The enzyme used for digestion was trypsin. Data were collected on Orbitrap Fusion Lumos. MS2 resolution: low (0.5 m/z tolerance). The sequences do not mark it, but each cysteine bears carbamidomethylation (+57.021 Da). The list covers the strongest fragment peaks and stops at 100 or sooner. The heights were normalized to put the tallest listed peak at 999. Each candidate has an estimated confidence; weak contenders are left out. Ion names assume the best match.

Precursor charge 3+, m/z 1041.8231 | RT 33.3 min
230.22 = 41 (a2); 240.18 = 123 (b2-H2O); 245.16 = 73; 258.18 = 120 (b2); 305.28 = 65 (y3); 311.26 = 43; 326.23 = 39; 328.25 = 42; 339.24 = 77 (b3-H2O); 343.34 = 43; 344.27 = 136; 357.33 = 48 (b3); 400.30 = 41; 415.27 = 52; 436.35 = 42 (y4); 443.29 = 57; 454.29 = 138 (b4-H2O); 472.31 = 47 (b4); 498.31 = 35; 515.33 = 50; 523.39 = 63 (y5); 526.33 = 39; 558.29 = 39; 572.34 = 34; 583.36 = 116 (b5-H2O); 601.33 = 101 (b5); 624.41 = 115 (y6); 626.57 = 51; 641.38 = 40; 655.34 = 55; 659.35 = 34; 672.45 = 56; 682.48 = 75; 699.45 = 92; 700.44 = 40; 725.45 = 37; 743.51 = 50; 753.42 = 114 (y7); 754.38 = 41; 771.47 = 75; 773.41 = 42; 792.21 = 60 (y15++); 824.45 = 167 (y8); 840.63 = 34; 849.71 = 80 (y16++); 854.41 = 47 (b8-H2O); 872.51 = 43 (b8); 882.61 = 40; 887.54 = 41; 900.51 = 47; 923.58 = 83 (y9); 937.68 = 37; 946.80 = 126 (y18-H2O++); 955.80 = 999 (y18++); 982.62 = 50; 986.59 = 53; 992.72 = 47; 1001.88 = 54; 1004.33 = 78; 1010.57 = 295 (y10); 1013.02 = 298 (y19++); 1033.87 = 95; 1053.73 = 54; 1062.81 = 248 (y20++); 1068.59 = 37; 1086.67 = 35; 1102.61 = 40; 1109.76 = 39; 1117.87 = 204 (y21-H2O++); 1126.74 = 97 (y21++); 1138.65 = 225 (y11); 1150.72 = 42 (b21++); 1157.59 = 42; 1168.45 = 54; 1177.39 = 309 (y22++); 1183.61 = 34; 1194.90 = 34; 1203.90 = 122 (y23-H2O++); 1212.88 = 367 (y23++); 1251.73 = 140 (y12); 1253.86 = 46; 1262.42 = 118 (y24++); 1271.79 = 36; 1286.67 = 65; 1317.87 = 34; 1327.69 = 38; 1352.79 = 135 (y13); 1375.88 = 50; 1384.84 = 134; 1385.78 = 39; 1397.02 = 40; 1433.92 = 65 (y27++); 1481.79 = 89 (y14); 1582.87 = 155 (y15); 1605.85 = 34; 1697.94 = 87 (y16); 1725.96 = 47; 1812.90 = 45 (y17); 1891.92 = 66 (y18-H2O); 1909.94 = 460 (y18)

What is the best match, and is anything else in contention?
1) EQVDEVATQVDPDDTETLKSVAETSMTGK [99%]

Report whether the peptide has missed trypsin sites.
1 altogether: after K19.

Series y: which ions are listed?
y3, y4, y5, y6, y7, y8, y9, y10, y11, y12, y13, y14, y15, y16, y17, y18, y19, y20, y21, y22, y23, y24 and y27.